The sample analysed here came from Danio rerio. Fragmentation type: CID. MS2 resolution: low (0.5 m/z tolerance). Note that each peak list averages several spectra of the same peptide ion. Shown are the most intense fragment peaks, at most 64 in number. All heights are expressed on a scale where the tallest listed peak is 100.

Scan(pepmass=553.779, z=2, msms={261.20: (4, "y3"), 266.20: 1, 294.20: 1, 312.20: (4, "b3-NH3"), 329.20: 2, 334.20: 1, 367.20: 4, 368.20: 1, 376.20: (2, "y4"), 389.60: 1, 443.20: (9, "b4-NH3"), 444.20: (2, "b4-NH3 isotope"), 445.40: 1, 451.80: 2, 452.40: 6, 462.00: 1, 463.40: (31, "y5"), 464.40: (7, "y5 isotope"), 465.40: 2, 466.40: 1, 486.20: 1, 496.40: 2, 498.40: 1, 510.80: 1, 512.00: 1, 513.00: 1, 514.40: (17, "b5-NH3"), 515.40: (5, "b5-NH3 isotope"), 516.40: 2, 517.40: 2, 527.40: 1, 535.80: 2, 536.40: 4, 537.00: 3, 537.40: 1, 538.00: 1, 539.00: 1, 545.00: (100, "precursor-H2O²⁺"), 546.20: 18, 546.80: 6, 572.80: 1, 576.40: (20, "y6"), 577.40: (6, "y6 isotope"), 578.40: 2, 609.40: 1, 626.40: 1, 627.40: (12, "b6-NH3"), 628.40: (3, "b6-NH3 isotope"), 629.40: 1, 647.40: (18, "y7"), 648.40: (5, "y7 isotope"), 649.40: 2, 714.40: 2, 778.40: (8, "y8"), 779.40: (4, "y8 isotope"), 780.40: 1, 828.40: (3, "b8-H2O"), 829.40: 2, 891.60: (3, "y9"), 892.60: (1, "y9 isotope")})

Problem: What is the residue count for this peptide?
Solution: It contains 11 residues.

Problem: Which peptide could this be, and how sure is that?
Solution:
- QSIMALSDGGK | 0.99

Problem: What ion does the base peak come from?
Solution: The identity of the m/z 545.00 peak is precursor-H2O²⁺: the whole peptide after loss of water.

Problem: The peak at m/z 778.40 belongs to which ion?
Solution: For m/z 778.40, the assignment is y8: the last 8 residues (MALSDGGK), charge 1+.

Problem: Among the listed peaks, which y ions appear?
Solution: y3, y4, y5, y6, y7, y8 and y9.